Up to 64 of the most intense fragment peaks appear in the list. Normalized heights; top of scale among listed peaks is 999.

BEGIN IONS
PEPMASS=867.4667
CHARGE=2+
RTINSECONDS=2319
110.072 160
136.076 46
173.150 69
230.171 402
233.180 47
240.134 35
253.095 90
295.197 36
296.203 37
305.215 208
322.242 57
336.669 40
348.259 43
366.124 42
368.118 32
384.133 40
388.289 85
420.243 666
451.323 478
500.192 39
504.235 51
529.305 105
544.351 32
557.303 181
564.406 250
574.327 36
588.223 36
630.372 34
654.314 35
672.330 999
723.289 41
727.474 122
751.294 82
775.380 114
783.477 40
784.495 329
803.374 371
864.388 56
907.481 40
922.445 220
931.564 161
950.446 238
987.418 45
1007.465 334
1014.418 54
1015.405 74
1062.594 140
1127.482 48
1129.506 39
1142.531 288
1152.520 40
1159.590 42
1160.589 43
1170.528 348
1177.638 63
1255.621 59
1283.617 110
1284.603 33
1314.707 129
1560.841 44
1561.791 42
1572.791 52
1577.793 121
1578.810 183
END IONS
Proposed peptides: {"[TMTpro]-DHDMFGYIK[TMTpro]": "high"}
Molecular formula: C67[13C]14H122N14[15N]4O21S | Monoisotopic mass: 1732.9104 Da | Error: +4.9 ppm | Explained intensity: 74% | Backbone bonds with an ion: 8 of 8 | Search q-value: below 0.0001 | Protein match: NADH dehydrogenase [ubiquinone] 1 subunit C2 (Ndufc2, Q9CQ54) | Measured neutral mass: 1732.919 Da
Identified fragments:
| m/z | ion |
|---|---|
| 110.072 | Imm-H |
| 136.076 | Imm-Y |
| 253.095 | int. HD |
| 305.215 | whole tag |
| 420.243 | b1+ |
| 451.323 | y1+ |
| 504.235 | b6++ |
| 529.305 | a2+ |
| 557.303 | b2+ |
| 564.406 | y2+ |
| 654.314 | b3-H2O+ |
| 672.330 | b3+ |
| 727.474 | y3+ |
| 775.380 | a4+ |
| 784.495 | y4+ |
| 803.374 | b4+ |
| 922.445 | a5+ |
| 931.564 | y5+ |
| 950.446 | b5+ |
| 1007.465 | b6+ |
| 1062.594 | y6+ |
| 1142.531 | a7+ |
| 1152.520 | b7-H2O+ |
| 1170.528 | b7+ |
| 1177.638 | y7+ |
| 1255.621 | a8+ |
| 1283.617 | b8+ |
| 1314.707 | y8+ |

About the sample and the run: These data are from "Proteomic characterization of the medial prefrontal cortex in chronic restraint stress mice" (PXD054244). Sample origin: Mus musculus. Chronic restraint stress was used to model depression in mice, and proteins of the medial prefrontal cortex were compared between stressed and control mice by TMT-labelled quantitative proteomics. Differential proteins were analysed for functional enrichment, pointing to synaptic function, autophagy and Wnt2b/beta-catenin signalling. Digest: trypsin. The measurements were made on Orbitrap Fusion Lumos.